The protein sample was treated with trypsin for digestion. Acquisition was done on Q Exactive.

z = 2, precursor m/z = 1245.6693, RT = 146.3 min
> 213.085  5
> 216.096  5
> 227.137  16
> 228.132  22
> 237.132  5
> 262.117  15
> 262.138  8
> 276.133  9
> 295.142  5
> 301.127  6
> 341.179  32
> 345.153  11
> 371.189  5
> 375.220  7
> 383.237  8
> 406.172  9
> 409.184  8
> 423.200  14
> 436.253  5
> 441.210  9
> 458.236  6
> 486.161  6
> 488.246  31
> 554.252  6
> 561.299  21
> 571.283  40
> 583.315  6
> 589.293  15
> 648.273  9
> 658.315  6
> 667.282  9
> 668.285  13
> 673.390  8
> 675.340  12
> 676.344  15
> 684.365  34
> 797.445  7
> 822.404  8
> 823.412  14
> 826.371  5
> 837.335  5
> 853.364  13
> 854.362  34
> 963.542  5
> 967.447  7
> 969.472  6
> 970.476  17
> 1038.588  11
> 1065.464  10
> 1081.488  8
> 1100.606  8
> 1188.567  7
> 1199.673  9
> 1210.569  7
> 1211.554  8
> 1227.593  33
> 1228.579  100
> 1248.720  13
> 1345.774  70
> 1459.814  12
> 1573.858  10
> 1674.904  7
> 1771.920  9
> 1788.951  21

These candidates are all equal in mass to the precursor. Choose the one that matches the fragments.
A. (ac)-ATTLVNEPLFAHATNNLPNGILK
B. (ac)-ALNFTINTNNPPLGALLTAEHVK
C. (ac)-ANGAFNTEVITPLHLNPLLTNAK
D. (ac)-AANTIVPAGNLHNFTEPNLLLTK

B ((ac)-ALNFTINTNNPPLGALLTAEHVK).

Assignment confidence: 99%
Assignments: 1345.774 y13+; 571.283 b5-H2O+; 684.365 y6+; 341.179 b3+; 488.246 b4+; 561.299 a5+; 1788.951 y17+; 227.137 b2+; 589.293 b5+; 1248.720 y12+; 1459.814 y14+; 1038.588 y10+; 1573.858 y15+; 1771.920 y17-NH3+; 673.390 y13++; 383.237 y3+; 1674.904 y16+; 797.445 y7+; 583.315 y5+; 436.253 internal PPLGA